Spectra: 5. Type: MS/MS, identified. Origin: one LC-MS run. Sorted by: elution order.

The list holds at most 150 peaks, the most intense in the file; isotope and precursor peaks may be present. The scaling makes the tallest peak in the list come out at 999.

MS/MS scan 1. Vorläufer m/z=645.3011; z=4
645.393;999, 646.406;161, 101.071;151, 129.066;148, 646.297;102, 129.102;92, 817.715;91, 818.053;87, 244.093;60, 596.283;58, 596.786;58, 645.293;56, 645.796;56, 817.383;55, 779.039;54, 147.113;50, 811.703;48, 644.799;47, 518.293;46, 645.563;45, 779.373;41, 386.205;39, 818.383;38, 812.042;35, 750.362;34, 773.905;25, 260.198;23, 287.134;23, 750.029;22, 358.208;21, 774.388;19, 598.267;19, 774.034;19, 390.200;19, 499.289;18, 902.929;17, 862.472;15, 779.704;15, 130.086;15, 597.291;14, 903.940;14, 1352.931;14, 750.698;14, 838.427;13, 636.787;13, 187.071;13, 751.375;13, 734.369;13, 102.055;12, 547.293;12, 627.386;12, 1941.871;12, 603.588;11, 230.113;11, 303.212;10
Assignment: GADSGEEKEEGINREDKTDKGGEK
P(correct): 0.90
Annotated peaks:
101.071: a2
102.055: imm(E)
129.066: b2
129.102: y1-18
130.086: y1-17
147.113: y1
187.071: AD internal
244.093: b3
390.200: y4
518.293: y5
734.369: y7
750.029: y20^3
750.362: y20^3+i
750.698: y20^3+2i
773.905: y14^2
779.039: y21^3
779.373: y21^3+i
779.704: y21^3+2i
817.383: y22^3
817.715: y22^3+i
818.053: y22^3+2i
818.383: y22^3+3i
838.427: y15^2
862.472: y8
902.929: y16^2

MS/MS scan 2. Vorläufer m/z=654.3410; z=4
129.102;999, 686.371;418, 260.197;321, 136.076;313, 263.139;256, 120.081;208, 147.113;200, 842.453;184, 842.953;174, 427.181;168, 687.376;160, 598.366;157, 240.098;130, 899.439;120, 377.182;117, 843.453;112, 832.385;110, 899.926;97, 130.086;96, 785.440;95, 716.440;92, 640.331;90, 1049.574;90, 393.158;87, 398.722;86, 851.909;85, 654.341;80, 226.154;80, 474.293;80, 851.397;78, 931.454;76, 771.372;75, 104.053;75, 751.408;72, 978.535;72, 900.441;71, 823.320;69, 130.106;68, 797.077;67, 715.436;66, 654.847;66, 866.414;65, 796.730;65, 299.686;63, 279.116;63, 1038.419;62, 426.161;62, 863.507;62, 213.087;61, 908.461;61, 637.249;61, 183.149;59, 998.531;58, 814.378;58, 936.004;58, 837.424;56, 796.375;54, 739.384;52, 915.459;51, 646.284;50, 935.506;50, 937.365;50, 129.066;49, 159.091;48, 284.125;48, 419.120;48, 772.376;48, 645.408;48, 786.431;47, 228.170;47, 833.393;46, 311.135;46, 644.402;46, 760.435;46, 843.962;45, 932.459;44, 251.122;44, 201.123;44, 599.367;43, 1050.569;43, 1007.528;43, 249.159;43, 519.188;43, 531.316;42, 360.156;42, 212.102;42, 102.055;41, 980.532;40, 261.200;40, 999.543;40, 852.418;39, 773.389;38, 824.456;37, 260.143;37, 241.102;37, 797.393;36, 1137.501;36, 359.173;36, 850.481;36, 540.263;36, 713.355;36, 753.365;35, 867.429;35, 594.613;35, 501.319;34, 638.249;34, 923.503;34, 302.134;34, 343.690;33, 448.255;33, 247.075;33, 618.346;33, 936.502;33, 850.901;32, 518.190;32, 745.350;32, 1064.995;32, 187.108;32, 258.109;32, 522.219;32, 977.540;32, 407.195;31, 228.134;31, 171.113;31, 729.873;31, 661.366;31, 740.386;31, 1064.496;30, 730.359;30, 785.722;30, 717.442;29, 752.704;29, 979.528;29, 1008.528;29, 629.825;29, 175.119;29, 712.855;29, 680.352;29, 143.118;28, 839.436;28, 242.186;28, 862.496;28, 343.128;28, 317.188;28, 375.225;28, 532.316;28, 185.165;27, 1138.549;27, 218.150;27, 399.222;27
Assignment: VKGDMDVSVPKVEGEMKVPDVDIK
P(correct): 0.90
Annotated peaks:
102.055: imm(E)
104.053: imm(M)
129.102: y1-18
130.086: y1-17
130.106: y1-18+i
147.113: y1
228.170: b2
242.186: y2-18
260.197: y2
261.200: y2+i
284.125: DVS-18 internal
302.134: DVS internal
343.690: y6^2
375.225: y3
419.120: GDMD internal
427.181: PDVD internal
474.293: y4
540.263: PDVDI internal
640.331: PKVEGE internal
646.284: b6
654.341: parent^4
686.371: y6
687.376: y6+i
712.855: b14-17^2
713.355: b14-17^2+i
729.873: y13^2
745.350: b7
785.440: y7
785.722: b22^3
814.378: b8-18
832.385: b8
833.393: b8+i
842.453: y15^2
842.953: y15^2+i
843.453: y15^2+2i
843.962: y15^2+3i
915.459: b17^2
931.454: b9
932.459: b9+i
935.506: y17^2
936.004: y17^2+i
936.502: y17^2+2i

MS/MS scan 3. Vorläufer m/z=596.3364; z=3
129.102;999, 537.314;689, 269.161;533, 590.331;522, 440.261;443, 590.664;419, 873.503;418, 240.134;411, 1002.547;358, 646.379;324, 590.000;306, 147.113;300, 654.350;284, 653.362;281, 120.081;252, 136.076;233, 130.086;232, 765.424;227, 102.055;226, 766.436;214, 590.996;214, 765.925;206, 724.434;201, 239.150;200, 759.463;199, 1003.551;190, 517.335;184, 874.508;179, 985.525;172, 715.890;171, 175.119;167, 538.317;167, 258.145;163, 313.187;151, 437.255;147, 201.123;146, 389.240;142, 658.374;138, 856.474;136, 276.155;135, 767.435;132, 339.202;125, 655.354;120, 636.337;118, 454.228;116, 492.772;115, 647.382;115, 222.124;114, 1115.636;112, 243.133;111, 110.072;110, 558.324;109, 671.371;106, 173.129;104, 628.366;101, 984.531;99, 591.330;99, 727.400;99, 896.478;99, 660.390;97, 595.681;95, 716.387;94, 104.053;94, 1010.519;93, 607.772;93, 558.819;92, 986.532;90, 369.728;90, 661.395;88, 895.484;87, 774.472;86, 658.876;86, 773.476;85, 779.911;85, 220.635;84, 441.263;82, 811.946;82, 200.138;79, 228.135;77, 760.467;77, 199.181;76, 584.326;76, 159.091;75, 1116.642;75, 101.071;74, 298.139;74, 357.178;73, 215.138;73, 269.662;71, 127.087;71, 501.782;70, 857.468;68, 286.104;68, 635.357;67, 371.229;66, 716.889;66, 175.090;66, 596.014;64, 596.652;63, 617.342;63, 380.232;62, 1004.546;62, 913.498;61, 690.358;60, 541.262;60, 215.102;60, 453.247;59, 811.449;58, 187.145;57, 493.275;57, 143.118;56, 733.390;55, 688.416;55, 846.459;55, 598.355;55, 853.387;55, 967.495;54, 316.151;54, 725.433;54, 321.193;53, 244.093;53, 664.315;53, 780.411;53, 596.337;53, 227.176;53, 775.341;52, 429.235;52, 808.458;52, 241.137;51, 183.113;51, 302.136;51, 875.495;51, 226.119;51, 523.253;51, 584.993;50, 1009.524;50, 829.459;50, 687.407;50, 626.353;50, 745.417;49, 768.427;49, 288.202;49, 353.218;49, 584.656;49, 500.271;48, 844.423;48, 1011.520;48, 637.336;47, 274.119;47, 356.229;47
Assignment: QKVDSLLENLEKIEK isolated at M+1
P(correct): 0.90
Annotated peaks:
101.071: a1
102.055: imm(E)
120.081: b2-18^2
129.102: y1-18
130.086: y1-17
147.113: y1
173.129: SL-28 internal
183.113: SL-18 internal
199.181: LL-28 internal
200.138: NL-28 internal
201.123: SL internal
215.102: VD internal
215.138: LE-28 internal
227.176: LL internal
228.135: NL internal
239.150: b2-18
240.134: b2-17
241.137: b2-17+i
243.133: LE internal
244.093: EN internal
258.145: y2-18
276.155: y2
298.139: DSL-18 internal
302.136: VDS internal
316.151: DSL internal
339.202: b3-17
356.229: b3
357.178: LEN internal
371.229: y3-18
380.232: y6^2
389.240: y3
429.235: DSLL internal
437.255: y7^2
453.247: b4-18
454.228: b4-17
492.772: y8-18^2
493.275: y8-18^2+i
500.271: EKIE internal
501.782: y8^2
517.335: y4
541.262: b5-17
558.324: y9^2
590.000: parent-18^3
590.331: parent-17^3
590.664: parent-17^3+i
590.996: parent-17^3+2i
591.330: parent-17^3+3i
628.366: y5-18
646.379: y5
647.382: y5+i
653.362: b6-18
654.350: b6-17
655.354: b6-17+i
658.374: y11^2
658.876: y11^2+i
671.371: b6
715.890: y12^2
716.387: y12^2+i
716.889: y12^2+2i
759.463: y6
760.467: y6+i
765.424: y13^2
765.925: y13^2+i
811.449: b14-18^2
811.946: b14-18^2+i
856.474: y7-17
873.503: y7
874.508: y7+i
895.484: b8-18
896.478: b8-17
913.498: b8
984.531: y8-18
985.525: y8-17
986.532: y8-17+i
1002.547: y8
1003.551: y8+i
1004.546: y8+2i
1009.524: b9-18
1010.519: b9-17
1011.520: b9-17+i
1115.636: y9
1116.642: y9+i

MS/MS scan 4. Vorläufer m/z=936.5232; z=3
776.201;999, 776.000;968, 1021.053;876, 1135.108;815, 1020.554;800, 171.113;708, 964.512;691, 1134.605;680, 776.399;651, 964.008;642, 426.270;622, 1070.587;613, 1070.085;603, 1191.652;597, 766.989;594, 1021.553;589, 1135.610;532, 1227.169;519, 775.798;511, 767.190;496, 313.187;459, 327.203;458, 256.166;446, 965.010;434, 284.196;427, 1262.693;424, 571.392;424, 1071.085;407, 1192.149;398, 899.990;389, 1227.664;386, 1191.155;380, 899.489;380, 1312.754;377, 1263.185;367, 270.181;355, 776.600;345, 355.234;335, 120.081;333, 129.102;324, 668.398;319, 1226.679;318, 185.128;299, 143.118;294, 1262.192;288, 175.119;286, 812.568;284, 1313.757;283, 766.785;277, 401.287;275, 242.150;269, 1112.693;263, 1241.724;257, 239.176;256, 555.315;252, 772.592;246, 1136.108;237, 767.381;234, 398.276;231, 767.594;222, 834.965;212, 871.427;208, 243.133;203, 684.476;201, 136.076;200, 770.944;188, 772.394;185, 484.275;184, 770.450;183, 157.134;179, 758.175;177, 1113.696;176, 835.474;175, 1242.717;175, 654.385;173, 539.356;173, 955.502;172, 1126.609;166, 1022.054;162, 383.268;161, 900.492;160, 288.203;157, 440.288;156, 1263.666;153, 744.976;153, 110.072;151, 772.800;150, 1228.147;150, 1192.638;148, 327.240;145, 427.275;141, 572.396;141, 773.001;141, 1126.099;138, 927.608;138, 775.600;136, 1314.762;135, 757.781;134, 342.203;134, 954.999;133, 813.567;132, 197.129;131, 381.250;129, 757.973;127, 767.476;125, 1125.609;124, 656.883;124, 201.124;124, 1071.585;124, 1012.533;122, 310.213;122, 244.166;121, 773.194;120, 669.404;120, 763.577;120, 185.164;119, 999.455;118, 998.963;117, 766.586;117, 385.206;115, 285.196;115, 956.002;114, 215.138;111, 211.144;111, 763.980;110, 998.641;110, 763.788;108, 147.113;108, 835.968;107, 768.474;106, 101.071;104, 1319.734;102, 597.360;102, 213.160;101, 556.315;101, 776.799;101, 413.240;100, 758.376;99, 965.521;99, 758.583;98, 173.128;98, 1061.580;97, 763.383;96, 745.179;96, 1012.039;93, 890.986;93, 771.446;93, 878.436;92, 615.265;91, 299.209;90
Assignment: VAIAALEVLEEENLAENADKLGIILR isolated at M+1
P(correct): 0.90
Annotated peaks:
143.118: a2
157.134: AI-28 internal
171.113: b2
175.119: y1
185.128: AI internal
185.164: VL-28 internal
213.160: VL internal
215.138: LE-28 internal
243.133: LE internal
256.166: AIA internal
284.196: b3
288.203: y2
299.209: KLG internal
327.203: AIAA internal
327.240: a4
342.203: LEV internal
355.234: b4
385.206: AALE internal
398.276: y7-17^2
401.287: y3
413.240: ALEV internal
426.270: b5
427.275: b5+i
539.356: b6
571.392: y5
572.396: y5+i
656.883: y12^2
668.398: b7
669.404: b7+i
684.476: y6
767.476: b8
768.474: b8+i
770.450: y14^2
812.568: y7
813.567: y7+i
834.965: y15^2
835.474: y15^2+i
890.986: y16-17^2
899.489: y16^2
899.990: y16^2+i
900.492: y16^2+2i
927.608: y8
954.999: y17-18^2
955.502: y17-17^2
956.002: y17-17^2+i
964.008: y17^2
964.512: y17^2+i
965.010: y17^2+2i
998.641: y9
1012.039: y18-17^2
1012.533: y18-17^2+i
1020.554: y18^2
1021.053: y18^2+i
1021.553: y18^2+2i
1022.054: y18^2+3i
1061.580: y19-17^2
1070.085: y19^2
1070.587: y19^2+i
1071.085: y19^2+2i
1071.585: y19^2+3i
1112.693: y10
1113.696: y10+i
1125.609: y20-18^2
1134.605: y20^2
1135.108: y20^2+i
1135.610: y20^2+2i
1136.108: y20^2+3i
1191.155: y21^2
1191.652: y21^2+i
1192.149: y21^2+2i
1226.679: y22^2
1241.724: y11
1242.717: y11+i
1262.192: y23^2
1262.693: y23^2+i
1263.185: y23^2+2i
1312.754: y12
1313.757: y12+i
1314.762: y12+2i

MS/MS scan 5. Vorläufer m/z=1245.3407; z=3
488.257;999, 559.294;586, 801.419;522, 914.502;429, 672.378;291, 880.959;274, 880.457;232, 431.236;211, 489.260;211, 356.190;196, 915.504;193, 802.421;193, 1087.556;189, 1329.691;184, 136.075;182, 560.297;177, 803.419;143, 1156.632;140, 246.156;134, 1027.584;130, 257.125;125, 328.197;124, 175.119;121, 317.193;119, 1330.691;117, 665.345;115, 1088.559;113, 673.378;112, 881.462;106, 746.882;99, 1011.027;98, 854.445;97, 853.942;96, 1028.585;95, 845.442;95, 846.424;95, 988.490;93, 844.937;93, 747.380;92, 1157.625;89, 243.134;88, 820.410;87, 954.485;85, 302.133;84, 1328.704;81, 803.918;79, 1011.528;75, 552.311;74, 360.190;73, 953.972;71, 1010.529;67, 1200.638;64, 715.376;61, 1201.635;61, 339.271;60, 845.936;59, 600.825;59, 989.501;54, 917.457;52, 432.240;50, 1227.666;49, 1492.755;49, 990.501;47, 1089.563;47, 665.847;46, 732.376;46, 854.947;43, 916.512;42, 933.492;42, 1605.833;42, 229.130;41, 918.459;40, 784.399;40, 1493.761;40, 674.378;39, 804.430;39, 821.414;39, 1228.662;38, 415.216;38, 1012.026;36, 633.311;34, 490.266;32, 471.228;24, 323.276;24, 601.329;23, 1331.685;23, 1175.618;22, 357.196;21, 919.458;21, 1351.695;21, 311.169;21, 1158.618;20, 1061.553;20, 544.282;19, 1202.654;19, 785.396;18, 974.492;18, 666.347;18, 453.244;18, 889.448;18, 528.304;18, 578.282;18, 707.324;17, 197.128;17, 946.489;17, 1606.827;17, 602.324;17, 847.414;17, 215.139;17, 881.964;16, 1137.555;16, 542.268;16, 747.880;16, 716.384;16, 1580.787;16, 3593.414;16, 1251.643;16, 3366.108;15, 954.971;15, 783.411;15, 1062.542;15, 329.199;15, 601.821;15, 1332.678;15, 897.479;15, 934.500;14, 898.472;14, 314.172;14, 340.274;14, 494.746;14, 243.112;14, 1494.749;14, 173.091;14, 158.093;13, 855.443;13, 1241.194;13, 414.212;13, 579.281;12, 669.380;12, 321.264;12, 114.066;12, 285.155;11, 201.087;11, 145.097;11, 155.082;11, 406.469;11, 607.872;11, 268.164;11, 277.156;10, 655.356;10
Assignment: KGNYAERVGAGAPVYLAAVLEYLTAEILELAGNAAR
P(correct): 0.90
Annotated peaks:
136.075: imm(Y)
145.097: TA-28 internal
155.082: TA-18 internal
158.093: y1-17
173.091: TA internal
175.119: y1
197.128: PV internal
201.087: AE internal
215.139: LT internal
229.130: y2-17
243.134: LE internal
246.156: y2
257.125: NAA internal
268.164: APV internal
277.156: YL internal
285.155: VGAG internal
302.133: TAE internal
314.172: AEI internal
317.193: y3
356.190: LAGN internal
357.196: LAGN internal+i
360.190: PVY internal
414.212: y4-17
415.216: LTAE internal
431.236: y4
432.240: y4+i
471.228: y5-17
488.257: y5
489.260: y5+i
490.266: y5+2i
542.268: y6-17
559.294: y6
560.297: y6+i
655.356: y7-17
672.378: y7
673.378: y7+i
674.378: y7+2i
783.411: y8-18
784.399: y8-17
785.396: y8-17+i
801.419: y8
802.421: y8+i
803.419: y8+2i
897.479: y9-17
914.502: y9
915.504: y9+i
916.512: y9+2i
1027.584: y10
1028.585: y10+i
1156.632: y11
1157.625: y11+i
1227.666: y12
1228.662: y12+i
1328.704: y13

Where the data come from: The sample was obtained from Homo sapiens. Sample conditions: material: cell line; strain: PEO1. Enzyme used for proteolysis: trypsin. Method used for fragmentation: HCD.